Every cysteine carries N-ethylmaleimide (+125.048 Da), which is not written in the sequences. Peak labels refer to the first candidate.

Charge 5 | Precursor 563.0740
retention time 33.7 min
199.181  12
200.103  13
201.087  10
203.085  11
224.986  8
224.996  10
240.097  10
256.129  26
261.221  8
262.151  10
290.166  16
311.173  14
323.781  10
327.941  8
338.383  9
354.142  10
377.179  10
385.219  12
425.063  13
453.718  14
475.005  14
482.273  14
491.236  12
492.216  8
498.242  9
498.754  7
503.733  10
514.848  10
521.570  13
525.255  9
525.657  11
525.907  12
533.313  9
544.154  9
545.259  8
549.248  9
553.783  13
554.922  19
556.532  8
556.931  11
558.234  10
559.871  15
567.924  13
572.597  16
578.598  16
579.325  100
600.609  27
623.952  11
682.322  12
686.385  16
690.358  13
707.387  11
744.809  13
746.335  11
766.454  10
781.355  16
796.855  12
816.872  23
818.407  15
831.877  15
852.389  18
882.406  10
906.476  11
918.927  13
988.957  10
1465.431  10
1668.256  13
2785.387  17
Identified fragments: y3 +HTK = 385.219 | y4 +P = 482.273 | y5 +P = 579.325 | y5^2 = 290.166 | y6 +Q = 707.387 | y8 +AQ = 906.476 | y15^2 = 796.855 | b16^2 = 882.406 | b19^2 +AAA = 988.957 | y6-NH3 = 690.358 | y7-NH3 = 818.407 | y16-NH3^2 = 852.389 | b3-H2O = 256.129
Best candidate: ATTPDRPNHTKDDNAEAAAQQPPHTK
Confidence: 90%
Mods: none
Share of listed intensity explained: 29%
Bonds covered: 8 of 25
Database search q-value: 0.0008
Taxon: Drosophila melanogaster
Neutral mass: 2810.334 Da
Residues the ladder does not order: A1-K11, D12-E16, H24-K26

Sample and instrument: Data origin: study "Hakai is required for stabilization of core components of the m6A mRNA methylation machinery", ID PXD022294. The sample comes from Drosophila melanogaster. The proteins underwent trypsin digestion. The peptide ions were fragmented by HCD; the mass spectrometer was Q Exactive Plus.